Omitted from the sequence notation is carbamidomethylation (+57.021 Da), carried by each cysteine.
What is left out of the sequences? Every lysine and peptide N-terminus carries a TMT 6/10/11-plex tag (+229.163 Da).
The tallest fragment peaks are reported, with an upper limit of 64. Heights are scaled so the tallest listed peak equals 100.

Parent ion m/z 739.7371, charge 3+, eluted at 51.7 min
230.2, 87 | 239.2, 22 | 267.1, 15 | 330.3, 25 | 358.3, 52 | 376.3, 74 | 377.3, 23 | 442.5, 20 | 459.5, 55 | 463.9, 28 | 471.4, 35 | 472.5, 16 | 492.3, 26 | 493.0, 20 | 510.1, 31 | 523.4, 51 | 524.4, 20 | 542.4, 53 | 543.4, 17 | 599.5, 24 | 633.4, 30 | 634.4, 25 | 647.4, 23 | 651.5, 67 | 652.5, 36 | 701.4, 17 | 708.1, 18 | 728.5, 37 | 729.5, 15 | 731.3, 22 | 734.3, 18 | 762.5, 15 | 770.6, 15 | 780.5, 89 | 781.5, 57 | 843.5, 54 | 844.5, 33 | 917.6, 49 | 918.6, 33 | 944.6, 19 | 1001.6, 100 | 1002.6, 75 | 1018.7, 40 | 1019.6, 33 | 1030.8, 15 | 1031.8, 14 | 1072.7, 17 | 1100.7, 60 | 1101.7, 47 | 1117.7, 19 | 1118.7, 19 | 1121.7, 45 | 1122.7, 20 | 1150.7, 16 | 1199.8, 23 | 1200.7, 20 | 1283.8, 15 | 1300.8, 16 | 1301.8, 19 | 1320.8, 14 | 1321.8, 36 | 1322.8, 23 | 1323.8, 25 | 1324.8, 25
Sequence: GALAGEDTGVVTHEQFK, probability 99%
Elemental formula: C92[13C]8H159N23[15N]2O31; Theoretical neutral mass: 2216.1843 Da; Error: +2.3 ppm; From protein: Serine/threonine-protein kinase PAK 6 (PAK6, Q9NQU5); Residues: 375-391; Neutral mass: 2216.189 Da; Residues whose order the peaks leave open: G1-A2
Marked peaks: 376.3: y1; 523.4: y2; 651.5: y3; 780.5: y4; 917.6: y5; 1018.7: y6; 510.1: y6 2+; 1117.7: y7; 358.3: b2; 471.4: b3; 542.4: b4; 599.5: b5; 728.5: b6; 843.5: b7; 944.6: b8; 1001.6: b9; 1100.7: b10; 1199.8: b11; 1300.8: b12; 633.4: y3-H2O; 762.5: y4-H2O; 463.9: b8-H2O 2+; 492.3: b9-H2O 2+; 330.3: a2; 377.3: y1 13C; 543.4: b4 13C; 652.5: y3 13C; 729.5: b6 13C; 781.5: y4 13C; 844.5: b7 13C; 918.6: y5 13C; 1002.6: b9 13C; 1019.6: y6 13C; 1101.7: b10 13C; 1200.7: b11 13C

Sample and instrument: Sample: Homo sapiens. Proteolytic enzyme: trypsin. Run on Orbitrap Fusion, fragmented with HCD. Fragment tolerance: 0.5 m/z.